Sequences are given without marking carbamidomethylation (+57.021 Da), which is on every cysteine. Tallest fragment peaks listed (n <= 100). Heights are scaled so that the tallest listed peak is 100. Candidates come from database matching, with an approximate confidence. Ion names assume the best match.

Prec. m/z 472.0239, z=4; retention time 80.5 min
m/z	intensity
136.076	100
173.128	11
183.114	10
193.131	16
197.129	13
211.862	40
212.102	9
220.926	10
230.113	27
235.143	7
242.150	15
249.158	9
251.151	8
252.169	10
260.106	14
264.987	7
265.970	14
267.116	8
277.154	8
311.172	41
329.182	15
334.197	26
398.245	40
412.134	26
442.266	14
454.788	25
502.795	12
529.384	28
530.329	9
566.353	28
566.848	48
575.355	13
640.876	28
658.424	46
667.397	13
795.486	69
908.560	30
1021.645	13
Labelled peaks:
y4 529.384
y5 658.424
y6 795.486
y6^2 398.245
y7 908.560
y7^2 454.788
y8 1021.645
y9^2 575.355
y10^2 640.876
b3 329.182
b4 442.266
y9-18^2 566.353
y9-17^2 566.848
b2-18 183.114
b3-18 311.172
a2 173.128
int TQ-18 212.102
int TQ 230.113
int QL 242.150
int LY-28 249.158
int LH 251.151
int MQ 260.106
int LY 277.154
imm(Y) 136.076
Putative peptide: VTQLYMQLLHEIIRK (prob. 99%)
Modifications: none
Calculated mass: 1884.0655 Da
Mass error: +0.5 ppm
Cleavages seen: 9 of 14
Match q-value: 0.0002
Observed mass: 1884.066 Da

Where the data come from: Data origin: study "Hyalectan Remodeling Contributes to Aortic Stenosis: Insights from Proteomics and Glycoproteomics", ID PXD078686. Species: Homo sapiens. Sample details: material: aortic valve leaflet; extract: 4 M guanidine hydrochloride extract (core matrisome), deglycosylated. Enzyme used for proteolysis: trypsin. MS/MS on Q Exactive HF, fragmentation by HCD.